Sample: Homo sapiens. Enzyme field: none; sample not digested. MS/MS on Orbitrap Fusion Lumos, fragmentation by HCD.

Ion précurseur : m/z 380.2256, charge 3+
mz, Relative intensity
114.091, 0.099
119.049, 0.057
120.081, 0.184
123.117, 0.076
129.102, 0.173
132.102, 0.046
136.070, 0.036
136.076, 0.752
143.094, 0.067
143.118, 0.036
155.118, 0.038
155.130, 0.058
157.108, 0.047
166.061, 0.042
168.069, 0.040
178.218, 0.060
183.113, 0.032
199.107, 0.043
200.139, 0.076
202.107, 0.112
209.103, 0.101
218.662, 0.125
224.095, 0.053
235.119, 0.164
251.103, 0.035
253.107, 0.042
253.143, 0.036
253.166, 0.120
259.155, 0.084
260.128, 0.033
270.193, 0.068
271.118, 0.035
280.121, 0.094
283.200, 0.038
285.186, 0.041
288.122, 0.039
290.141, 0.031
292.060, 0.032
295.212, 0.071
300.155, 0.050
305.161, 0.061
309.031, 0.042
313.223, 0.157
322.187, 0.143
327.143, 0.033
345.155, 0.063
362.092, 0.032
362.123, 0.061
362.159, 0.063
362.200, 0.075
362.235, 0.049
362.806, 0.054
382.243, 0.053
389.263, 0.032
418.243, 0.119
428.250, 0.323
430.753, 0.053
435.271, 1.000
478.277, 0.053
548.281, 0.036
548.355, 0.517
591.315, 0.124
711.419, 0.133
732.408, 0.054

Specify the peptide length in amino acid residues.
It has 9 residues.

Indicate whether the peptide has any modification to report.
Modifications to report: none.

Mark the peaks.
114.091 → y1-H2O
120.081 → imm. F
132.102 → y1
136.076 → imm. Y
183.113 → b2-NH3
200.139 → b2
270.193 → internal IR
295.212 → b3-H2O
300.155 → internal AID
313.223 → b3
418.243 → y3-NH3
428.250 → b4
430.753 → b7++
435.271 → y3
548.281 → internal DYIR
548.355 → y4
591.315 → b5
711.419 → y5

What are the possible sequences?
1. KAIDYIRFL - confident, 99%

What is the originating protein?
Sterol regulatory element-binding protein 1 (SREBF1, P36956), residues 365 to 373.

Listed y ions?
y1, y3, y4 and y5.